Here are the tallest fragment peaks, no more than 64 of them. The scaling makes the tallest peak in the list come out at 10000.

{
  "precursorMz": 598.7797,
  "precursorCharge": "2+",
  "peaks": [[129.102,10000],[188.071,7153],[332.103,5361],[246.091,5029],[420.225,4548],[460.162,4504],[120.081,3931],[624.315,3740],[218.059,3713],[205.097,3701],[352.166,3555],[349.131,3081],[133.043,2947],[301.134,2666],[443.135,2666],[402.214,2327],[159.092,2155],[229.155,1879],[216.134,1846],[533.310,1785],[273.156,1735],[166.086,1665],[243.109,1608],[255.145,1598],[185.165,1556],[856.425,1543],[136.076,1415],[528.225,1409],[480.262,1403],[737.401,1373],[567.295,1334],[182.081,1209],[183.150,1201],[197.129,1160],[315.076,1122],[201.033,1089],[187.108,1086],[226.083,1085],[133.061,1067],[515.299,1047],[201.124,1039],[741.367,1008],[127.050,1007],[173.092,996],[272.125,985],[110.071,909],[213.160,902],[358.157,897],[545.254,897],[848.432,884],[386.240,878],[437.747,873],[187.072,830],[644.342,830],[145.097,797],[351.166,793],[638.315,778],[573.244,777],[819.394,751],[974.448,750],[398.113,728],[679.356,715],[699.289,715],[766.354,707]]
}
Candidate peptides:
1. C(cam)GNQIGSKFW (high)
Modifications: carbamidomethylation on C1; Calculated mass: 1195.5444 Da; Precursor mass error: +0.3 ppm; Intensity explained: 44%; Bonds covered: 8 of 9; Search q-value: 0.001; Observed mass: 1195.545 Da; Peptide ends: one end was not made by the enzyme; Order taken from the database: C1-G2
Peak annotations: 120.081 [F immonium] | 133.043 [a1] | 159.092 [W immonium] | 205.097 [y1] | 218.059 [b2] | 255.145 [int. GSK-H2O] | 273.156 [int. GSK] | 315.076 [b3-NH3] | 332.103 [b3] | 352.166 [y2] | 386.240 [int. IGSK] | 420.225 [int. GSKF] | 443.135 [b4-NH3] | 460.162 [b4] | 480.262 [y3] | 545.254 [a5] | 567.295 [y4] | 573.244 [b5] | 624.315 [y5] | 699.289 [b7-H2O] | 737.401 [y6] | 848.432 [y7-NH3] | 974.448 [b9-H2O]

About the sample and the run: The sample was sourced from Caenorhabditis elegans. Sample details: strain: syp-4::ha(ie29); gfp::cosa-1(meIs8); genotype: HA-tagged SYP-4, GFP-tagged COSA-1; material: meiotic nuclei from germline; time: young adult (48 hours after L1); medium: peptone-enriched nematode growth medium with E. coli OP50; treatment: bait: anti-HA antibody (SYP-4::HA); extract: anti-HA immunoprecipitation, in-gel digestion. Protein digestion was performed with chymotrypsin.